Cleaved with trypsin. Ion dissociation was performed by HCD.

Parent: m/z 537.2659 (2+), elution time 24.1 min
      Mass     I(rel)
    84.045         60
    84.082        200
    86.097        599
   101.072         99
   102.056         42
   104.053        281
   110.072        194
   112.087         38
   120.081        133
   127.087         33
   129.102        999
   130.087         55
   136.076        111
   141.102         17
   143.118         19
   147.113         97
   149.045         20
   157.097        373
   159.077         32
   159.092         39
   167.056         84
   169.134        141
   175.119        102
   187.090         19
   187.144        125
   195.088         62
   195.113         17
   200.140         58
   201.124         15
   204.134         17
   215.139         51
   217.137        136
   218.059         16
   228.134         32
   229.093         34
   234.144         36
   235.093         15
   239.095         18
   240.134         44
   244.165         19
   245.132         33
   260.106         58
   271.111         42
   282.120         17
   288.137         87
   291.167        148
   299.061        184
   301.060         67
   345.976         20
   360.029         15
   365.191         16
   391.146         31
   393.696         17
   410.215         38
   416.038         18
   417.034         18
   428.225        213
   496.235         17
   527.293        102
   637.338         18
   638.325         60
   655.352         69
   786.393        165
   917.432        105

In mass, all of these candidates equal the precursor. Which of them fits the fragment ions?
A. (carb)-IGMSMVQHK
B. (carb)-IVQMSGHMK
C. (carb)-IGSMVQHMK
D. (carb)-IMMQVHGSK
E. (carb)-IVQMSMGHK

D.

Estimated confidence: confident, 99%
Ions assigned:
147.113,y1
234.144,y2
291.167,y3
428.225,y4
527.293,y5
655.352,y6
786.393,y7
393.696,y7(2+)
917.432,y8
157.097,b1
288.137,b2
130.087,y1-NH3
410.215,y4-H2O
637.338,y6-H2O
638.325,y6-NH3
129.102,a1
195.088,int HG
200.140,int QV-CO
228.134,int QV
260.106,int MQ
282.120,int HGS
365.191,int QVH
391.146,int MMQ
496.235,int MQVH
84.045,Imm-Q-NH3
84.082,Imm-K-NH3
86.097,Imm-L/I
101.072,Imm-Q
104.053,Imm-M
110.072,Imm-H